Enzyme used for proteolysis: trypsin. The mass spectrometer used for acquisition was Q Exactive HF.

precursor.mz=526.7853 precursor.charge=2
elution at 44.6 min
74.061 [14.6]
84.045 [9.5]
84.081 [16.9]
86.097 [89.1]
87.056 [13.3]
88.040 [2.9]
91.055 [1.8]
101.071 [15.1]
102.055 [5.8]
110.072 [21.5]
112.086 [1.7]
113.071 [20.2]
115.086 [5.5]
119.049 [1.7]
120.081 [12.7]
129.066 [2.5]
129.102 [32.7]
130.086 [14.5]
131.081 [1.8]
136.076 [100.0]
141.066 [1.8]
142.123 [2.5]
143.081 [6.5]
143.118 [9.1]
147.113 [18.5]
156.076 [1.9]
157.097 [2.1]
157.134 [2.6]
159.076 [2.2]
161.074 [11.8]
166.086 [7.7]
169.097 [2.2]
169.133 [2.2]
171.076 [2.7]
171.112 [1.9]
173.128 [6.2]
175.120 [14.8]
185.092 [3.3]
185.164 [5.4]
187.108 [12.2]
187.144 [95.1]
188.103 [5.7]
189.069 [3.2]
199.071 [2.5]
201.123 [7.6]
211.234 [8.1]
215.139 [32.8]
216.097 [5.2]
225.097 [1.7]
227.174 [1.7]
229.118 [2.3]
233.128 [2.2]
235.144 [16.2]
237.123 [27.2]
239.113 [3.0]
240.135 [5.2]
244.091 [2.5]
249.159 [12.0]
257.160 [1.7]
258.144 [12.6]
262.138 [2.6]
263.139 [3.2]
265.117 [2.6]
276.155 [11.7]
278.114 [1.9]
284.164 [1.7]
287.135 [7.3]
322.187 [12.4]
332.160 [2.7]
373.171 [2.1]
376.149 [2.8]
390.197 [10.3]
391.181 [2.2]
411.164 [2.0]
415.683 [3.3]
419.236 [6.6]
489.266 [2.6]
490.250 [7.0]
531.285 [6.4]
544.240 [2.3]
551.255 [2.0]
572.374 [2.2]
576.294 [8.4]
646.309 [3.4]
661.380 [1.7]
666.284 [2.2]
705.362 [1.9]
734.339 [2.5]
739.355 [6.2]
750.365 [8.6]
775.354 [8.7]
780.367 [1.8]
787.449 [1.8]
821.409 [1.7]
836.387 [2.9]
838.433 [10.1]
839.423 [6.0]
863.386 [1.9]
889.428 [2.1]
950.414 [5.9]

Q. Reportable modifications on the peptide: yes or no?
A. Modifications to report: none.

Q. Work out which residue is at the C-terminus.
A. That is lysine (K).

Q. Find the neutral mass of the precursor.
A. 1051.556 Da, from (m/z − 1.00728) × 2.

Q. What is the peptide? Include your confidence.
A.
1. TIVYSVNEK (0.99)

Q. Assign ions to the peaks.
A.
74.061,a1
84.045,immonium E-H2O
84.081,immonium K-NH3
86.097,immonium L/I
87.056,immonium N
102.055,immonium E
129.102,y1-H2O
130.086,y1-NH3
136.076,immonium Y
147.113,y1
169.097,int(SV-H2O)
187.108,int(SV)
187.144,a2
215.139,b2
216.097,int(NE-CO)
235.144,int(VY-CO)
244.091,int(NE)
258.144,y2-H2O
263.139,int(VY)
276.155,y2
373.171,y3-NH3
390.197,y3
489.266,y4
576.294,y5
739.355,y6
821.409,y7-NH3
838.433,y7
839.423,y7 isotope
889.428,b8-NH3

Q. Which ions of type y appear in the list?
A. y1, y2, y3, y4, y5, y6 and y7.